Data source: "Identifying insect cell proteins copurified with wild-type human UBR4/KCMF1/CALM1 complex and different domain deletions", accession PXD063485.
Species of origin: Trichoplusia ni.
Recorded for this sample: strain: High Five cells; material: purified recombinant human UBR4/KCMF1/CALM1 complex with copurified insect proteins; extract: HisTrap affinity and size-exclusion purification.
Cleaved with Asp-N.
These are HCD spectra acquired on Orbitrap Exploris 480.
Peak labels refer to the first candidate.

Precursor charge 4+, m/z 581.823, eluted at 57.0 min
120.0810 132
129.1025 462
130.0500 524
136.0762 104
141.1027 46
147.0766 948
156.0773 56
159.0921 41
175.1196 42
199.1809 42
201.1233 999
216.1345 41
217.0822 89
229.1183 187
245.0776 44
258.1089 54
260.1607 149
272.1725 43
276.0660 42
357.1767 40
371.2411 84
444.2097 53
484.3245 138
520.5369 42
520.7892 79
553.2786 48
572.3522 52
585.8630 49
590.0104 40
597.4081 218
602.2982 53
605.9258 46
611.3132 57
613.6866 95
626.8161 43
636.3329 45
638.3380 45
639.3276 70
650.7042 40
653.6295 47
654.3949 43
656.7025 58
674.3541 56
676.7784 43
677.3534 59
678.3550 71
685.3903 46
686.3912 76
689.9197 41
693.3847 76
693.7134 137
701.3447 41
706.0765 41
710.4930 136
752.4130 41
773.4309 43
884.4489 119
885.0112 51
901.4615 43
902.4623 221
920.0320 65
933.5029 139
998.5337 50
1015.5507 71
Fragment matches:
mz,ion
201.1233,a2
597.4081,y5
229.1183,b2
484.3245,y4
710.4930,y6
613.6866,y18+++
371.2411,y3
920.0320,y18++
656.7025,y19+++
585.8630,y11++
272.1725,y2
654.3949,y12++
175.1196,y1
689.9197,y13++
590.0104,y17+++
357.1767,b3
Putative peptide: DIQEASSSKAHSSASKLLIVPR
Confidence: firm
Not ruled out: none found
Elemental formula: C99H170N30O34; Protein: E3 ubiquitin-protein ligase (LOC113507692, A0A7E5WZW1); Residues: 361-382